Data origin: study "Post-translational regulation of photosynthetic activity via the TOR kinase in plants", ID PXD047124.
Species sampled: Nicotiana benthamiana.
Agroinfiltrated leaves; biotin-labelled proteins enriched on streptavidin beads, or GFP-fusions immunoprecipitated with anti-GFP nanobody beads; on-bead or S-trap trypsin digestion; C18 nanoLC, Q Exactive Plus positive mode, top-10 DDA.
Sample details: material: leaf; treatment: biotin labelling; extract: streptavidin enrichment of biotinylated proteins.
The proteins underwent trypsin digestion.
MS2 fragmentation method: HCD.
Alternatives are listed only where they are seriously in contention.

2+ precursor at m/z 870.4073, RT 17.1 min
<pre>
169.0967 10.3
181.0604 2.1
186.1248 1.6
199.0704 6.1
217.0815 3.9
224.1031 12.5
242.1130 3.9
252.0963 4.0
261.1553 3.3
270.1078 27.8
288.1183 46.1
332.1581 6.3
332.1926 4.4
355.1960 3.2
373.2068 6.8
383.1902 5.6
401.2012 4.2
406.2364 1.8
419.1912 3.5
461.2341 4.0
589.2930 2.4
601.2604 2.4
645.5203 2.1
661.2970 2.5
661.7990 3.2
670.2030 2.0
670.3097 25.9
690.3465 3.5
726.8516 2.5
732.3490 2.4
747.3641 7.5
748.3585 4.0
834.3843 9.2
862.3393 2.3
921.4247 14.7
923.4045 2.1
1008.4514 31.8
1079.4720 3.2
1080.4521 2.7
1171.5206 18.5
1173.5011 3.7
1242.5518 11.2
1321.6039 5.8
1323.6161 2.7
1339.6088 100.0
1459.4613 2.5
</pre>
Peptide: ESALPAYSSSGTQEAGGK (more likely than not, 75%)
Measured neutral mass: 1738.800 Da
Peak assignments:
169.0967	internal PA
186.1248	y2-H2O
199.0704	b2-H2O
217.0815	b2
261.1553	y3
270.1078	b3-H2O
288.1183	b3
332.1581	internal PAY
332.1926	y4
373.2068	a4
383.1902	b4-H2O
401.2012	b4
419.1912	internal PAYS
461.2341	y5
589.2930	y6
661.2970	y14-H2O²⁺
661.7990	y14-NH3²⁺
670.3097	y14²⁺
690.3465	y7
726.8516	y15²⁺
732.3490	b7
747.3641	y8
834.3843	y9
921.4247	y10
1008.4514	y11
1171.5206	y12
1242.5518	y13
1321.6039	y14-H2O
1339.6088	y14